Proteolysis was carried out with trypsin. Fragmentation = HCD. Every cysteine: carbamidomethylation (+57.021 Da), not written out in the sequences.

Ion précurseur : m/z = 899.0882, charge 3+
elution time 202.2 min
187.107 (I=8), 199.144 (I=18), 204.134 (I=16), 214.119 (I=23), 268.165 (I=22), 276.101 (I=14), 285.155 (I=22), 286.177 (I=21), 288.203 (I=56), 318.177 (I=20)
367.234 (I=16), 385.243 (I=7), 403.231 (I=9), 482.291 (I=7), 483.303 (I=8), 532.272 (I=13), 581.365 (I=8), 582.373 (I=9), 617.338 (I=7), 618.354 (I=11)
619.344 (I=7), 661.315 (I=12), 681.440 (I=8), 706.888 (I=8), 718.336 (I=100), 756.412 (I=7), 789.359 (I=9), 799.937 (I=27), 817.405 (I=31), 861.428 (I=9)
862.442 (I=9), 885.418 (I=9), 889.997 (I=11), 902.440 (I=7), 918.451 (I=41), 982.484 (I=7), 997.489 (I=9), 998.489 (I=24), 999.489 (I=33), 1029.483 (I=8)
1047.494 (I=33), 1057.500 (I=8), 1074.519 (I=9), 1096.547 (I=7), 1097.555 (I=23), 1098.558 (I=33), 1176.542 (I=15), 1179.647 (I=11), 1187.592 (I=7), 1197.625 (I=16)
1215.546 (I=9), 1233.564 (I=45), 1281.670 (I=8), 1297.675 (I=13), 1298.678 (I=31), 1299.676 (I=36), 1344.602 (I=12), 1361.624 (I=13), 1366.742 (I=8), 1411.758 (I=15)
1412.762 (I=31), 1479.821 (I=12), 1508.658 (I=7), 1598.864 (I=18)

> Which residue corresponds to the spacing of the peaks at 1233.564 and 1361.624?
They sit 128.060 apart, and that matches glutamine (Q) (residue mass 128.059).

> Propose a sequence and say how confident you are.
VNAFNQDITALM(+15.99)QGEETVGEEDIR [99%]

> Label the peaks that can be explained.
y_2 288.203
y_3 403.231
y_4 532.272
y_5 661.315
y_6 718.336
y_7 817.405
y_8 918.451
y_9 1047.494
y_10 1176.542
y_11 1233.564
y_12 1361.624
y_13 1508.658
b_2 214.119
b_3 285.155
b_7 789.359
b_8 902.440
b_10 1074.519
b_11 1187.592
y_9-H2O 1029.483
y_11-H2O 1215.546
y_12-NH3 1344.602
b_8-NH3 885.418
b_10-NH3 1057.500
internal M(+15.99)Q 276.101
Probable second peptide in the scan: VVSVLTVVHQDWLNGK (2+, m/z 897.50): b_2 199.144, y_2 204.134, b_3 286.177, y_3 318.177, b_4 385.243, y_5 617.338, y_8 997.489, y_9 1096.547